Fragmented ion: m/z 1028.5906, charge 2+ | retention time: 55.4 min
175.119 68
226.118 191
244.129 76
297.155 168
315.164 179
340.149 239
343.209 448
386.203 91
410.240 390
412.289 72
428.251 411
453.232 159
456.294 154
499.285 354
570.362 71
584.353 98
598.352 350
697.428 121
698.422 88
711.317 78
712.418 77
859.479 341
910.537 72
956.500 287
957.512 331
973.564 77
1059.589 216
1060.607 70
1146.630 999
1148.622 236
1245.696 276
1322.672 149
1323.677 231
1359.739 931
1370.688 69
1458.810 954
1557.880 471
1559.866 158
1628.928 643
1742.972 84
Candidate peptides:
1) ADKIAVVNVSSIFQQLPAR | 90%
PTMs: none | Formula: C92H154N26O27 | Calculated mass: 2055.1477 Da | Explained intensity: 76% | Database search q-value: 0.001 | Measured neutral mass: 2055.167 Da | Stretches of unproven order: A1-K3, S11-I12, P17-A18
Assignments:
175.119 68 y1
226.118 191 none
244.129 76 DK internal
297.155 168 b3-H2O
315.164 179 b3
340.149 239 none
343.209 448 y3
386.203 91 none
410.240 390 b4-H2O
412.289 72 KIAV internal
428.251 411 b4
453.232 159 none
456.294 154 y4
499.285 354 b5
570.362 71 a6
584.353 98 y5
598.352 350 b6
697.428 121 b7
698.422 88 none
711.317 78 none
712.418 77 y6
859.479 341 y7
910.537 72 b9
956.500 287 none
957.512 331 none
973.564 77 none
1059.589 216 y9
1060.607 70 none
1146.630 999 y10
1148.622 236 none
1245.696 276 y11
1322.672 149 none
1323.677 231 none
1359.739 931 y12
1370.688 69 none
1458.810 954 y13
1557.880 471 y14
1559.866 158 none
1628.928 643 y15
1742.972 84 none

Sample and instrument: Proteins were digested with trypsin. The instrument in this experiment was Q Exactive HF; ions were fragmented by HCD.